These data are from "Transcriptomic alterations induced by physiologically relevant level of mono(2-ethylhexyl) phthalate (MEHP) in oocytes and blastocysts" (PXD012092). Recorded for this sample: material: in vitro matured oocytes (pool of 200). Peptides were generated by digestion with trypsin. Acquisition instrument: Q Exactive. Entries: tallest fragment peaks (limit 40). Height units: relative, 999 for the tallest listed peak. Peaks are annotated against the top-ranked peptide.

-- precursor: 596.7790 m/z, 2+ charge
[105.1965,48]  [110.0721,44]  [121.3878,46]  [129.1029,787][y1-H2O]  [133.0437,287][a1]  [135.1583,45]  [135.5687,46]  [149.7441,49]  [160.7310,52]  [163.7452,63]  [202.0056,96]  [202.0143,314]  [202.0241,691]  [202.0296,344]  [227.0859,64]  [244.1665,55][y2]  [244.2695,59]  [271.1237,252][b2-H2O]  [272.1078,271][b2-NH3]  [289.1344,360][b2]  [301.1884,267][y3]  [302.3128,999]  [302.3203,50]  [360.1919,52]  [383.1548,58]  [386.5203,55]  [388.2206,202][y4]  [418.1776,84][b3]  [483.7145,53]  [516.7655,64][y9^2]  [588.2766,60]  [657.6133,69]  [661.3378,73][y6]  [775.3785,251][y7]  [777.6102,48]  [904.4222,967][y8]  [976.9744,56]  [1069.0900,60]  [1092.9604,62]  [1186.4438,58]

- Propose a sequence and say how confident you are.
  {"C[Carbamidomethyl]KENC[Carbamidomethyl]ISGPK": "very high"}

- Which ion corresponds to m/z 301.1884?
  Peak m/z 301.1884 -> y3: the last 3 residues (GPK), charge 1+.

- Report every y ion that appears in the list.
  y2, y3, y4, y6, y7, y8 and y9.

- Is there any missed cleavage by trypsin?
  n = 1; after K2.

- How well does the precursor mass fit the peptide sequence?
  Theory gives m/z 596.7761; the error is then +4.9 ppm.